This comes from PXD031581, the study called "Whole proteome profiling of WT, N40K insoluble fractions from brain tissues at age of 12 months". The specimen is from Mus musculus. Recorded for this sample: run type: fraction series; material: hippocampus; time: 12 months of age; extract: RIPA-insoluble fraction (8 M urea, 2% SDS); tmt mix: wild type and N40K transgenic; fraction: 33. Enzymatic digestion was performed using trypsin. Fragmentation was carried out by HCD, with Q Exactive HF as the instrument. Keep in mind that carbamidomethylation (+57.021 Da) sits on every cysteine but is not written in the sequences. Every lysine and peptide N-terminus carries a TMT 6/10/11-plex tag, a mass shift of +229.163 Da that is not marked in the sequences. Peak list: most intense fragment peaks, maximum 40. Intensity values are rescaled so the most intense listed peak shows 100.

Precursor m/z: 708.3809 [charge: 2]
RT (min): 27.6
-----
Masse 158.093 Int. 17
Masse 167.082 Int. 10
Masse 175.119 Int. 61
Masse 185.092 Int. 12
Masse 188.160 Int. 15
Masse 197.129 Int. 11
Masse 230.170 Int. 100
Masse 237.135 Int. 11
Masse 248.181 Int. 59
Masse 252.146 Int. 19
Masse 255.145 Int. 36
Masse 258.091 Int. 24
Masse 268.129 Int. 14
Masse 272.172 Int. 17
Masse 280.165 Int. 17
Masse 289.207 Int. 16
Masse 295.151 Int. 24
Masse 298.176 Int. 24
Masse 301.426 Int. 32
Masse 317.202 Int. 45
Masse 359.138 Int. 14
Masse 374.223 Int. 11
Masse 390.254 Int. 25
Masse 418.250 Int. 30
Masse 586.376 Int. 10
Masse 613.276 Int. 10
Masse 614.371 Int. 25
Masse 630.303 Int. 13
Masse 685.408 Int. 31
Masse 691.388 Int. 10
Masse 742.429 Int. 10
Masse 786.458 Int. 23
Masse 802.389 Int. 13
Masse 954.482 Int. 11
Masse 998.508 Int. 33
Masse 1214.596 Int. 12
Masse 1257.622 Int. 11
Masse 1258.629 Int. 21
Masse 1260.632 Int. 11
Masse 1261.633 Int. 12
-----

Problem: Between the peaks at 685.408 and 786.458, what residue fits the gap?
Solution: The residue matching the gap of 101.050 is threonine (T), residue mass 101.048.

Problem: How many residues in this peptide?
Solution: Length: 11 residues.

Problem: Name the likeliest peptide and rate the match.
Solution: STPVATPCTPR
Posterior probability: 0.99

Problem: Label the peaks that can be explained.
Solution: 175.119 y1; 272.172 y2; 630.303 y5; 802.389 y7; 998.508 y9; 317.202 b1; 418.250 b2; 614.371 b4; 685.408 b5; 786.458 b6; 158.093 y1-NH3; 255.145 y2-NH3; 613.276 y5-NH3; 289.207 a1; 390.254 a2; 586.376 a4; 197.129 internal PV; 258.091 internal PC; 280.165 internal TPV-H2O; 298.176 internal TPV; 359.138 internal TPC; 230.170 whole tag